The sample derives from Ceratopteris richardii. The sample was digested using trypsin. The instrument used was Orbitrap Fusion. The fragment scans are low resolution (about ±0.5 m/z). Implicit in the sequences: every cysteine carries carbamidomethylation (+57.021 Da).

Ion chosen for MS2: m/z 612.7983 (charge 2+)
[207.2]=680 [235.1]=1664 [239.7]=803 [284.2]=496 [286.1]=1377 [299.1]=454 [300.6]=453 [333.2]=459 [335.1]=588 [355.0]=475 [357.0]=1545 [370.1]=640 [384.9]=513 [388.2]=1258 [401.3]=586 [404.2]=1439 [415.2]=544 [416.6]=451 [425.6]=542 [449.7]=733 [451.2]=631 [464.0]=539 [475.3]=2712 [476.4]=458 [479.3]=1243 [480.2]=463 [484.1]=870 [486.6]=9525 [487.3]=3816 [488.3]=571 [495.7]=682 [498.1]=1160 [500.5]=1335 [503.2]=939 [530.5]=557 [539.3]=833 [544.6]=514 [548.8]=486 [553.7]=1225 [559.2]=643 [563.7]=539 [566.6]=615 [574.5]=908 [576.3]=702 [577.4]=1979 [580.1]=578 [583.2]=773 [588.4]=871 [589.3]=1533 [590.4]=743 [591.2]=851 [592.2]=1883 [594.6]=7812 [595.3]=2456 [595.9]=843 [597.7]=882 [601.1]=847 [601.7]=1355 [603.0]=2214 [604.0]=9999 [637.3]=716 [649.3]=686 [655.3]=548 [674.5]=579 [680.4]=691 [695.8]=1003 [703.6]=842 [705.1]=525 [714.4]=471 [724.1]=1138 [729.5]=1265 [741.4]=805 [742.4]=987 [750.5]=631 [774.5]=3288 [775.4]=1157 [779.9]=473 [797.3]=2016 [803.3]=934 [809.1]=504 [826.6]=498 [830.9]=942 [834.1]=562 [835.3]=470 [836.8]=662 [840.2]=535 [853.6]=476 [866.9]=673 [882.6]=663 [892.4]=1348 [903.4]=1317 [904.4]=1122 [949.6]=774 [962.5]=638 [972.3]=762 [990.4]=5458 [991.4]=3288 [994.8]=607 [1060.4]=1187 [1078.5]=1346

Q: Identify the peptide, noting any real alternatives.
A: FSSEADLAAWK
Reliability: firm

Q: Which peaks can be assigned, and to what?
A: p-H2O^2 (604.0), y9 (990.4), y7 (774.5), y9 M+1 (991.4), y4 (475.3), b2 (235.1), y3 (404.2), b9 (892.4), b10 (1078.5), y8 (903.4), y7 M+1 (775.4), y5 (588.4), y10^2 (539.3), b6 (637.3), a2 (207.2), b4 (451.2), b7 (750.5), y2 (333.2), y4 M+1 (476.4)